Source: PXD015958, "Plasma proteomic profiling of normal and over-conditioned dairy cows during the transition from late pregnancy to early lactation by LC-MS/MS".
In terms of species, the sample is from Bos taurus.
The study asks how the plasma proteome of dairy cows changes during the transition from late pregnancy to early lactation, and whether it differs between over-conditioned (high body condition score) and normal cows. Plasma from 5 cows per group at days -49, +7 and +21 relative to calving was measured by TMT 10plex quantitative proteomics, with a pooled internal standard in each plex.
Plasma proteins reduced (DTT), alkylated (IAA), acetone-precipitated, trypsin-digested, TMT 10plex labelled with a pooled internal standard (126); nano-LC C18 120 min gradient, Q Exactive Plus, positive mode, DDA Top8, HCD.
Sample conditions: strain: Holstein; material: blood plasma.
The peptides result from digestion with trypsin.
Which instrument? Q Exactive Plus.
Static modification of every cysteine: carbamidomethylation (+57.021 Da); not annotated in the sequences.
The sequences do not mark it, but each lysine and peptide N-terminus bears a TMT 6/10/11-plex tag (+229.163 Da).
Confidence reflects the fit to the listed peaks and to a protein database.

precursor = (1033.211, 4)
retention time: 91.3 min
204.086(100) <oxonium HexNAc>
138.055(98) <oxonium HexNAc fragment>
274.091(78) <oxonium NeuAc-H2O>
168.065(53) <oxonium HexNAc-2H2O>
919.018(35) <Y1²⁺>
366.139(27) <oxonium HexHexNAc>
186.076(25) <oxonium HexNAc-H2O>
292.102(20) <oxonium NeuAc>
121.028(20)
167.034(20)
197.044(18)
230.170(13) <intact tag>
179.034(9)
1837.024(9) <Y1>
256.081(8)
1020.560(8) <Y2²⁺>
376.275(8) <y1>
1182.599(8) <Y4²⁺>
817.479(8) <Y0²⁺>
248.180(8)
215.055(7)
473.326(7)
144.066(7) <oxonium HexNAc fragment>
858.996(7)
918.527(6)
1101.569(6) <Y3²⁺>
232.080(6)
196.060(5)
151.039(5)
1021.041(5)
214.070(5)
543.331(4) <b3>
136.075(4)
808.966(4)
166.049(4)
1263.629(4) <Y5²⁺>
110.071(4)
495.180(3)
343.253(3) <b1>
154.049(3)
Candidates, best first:
1) LAEALTTSQN[Glycan:HexNAc4Hex5NeuAc3]K	very likely, 90%
PTMs: an N-glycan of composition HexNAc4Hex5NeuAc3 on N10; Chemical formula: C160[13C]8H279N23[15N]2O92; Calculated mass: 4128.8131 Da; Backbone bonds with an ion: 3 of 10; Protein match: Inter-alpha-trypsin inhibitor heavy chain H4 (ITIH4, Q3T052); Location: 199-209; Neutral mass: 4128.815 Da